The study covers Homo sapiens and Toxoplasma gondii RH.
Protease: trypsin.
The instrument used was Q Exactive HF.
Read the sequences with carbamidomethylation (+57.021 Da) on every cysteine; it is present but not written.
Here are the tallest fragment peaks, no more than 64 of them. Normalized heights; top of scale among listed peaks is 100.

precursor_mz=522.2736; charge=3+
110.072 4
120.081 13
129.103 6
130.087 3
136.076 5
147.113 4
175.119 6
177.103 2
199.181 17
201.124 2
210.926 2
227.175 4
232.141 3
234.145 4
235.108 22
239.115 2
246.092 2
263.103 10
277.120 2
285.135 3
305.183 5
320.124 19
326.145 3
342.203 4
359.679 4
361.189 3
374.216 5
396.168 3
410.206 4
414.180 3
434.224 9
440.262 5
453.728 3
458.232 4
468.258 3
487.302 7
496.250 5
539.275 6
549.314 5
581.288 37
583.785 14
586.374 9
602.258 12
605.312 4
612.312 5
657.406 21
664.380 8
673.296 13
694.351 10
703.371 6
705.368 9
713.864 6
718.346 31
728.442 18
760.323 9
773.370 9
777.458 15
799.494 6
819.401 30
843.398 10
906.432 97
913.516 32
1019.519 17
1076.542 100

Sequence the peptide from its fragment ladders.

Precursor at m/z 522.2736 and 3+, hence neutral mass 1563.799 Da.

y fragments, read from the C-terminus, starting with one water and one proton (19.018):
y1 147.113: +128.095 = K
y2 234.145: +87.032 = S
y3 305.183: +71.038 = A
y4 434.224: +129.041 = E
y5 581.288: +147.064 = F
y6 718.346: +137.058 = H
y7 819.401: +101.055 = T
y8 906.432: +87.031 = S
y9 1019.519: +113.087 = L/I
y10 1076.542: +57.023 = G
Spacing between the final y ion and MH+: 488.26 = an open gap

b ions: N-terminus first, starting mass one proton (1.007):
b2 227.175: +226.168 = tentatively L/I + L/I
b3 342.203: +115.028 = D

From b 342.203, y 1076.542 and the neutral mass: 147.07 = F

Putting the steps together: [226.168 Da]DFGLSTHFEASK. This is not a full sequence. I and L are not distinguished.

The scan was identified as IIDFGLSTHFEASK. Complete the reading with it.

226.168 = II (calculated 226.168)
The whole peptide comes to 1563.793 Da, against 1563.799 measured.

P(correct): 99%
Ion assignments:
147.11 → y1
234.15 → y2
305.18 → y3
434.22 → y4
581.29 → y5
718.35 → y6
359.68 → y6(2+)
819.40 → y7
410.21 → y7(2+)
906.43 → y8
1019.52 → y9
1076.54 → y10
612.31 → y11(2+)
227.18 → b2
342.20 → b3
129.10 → y1-H2O
130.09 → y1-NH3
199.18 → a2
201.12 → LS internal
235.11 → DF-CO internal
239.12 → TH internal
263.10 → DF internal
277.12 → FE internal
285.14 → HF internal
320.12 → DFG internal
326.15 → STH internal
396.17 → HFE-H2O internal
414.18 → HFE internal
110.07 → imm H
120.08 → imm F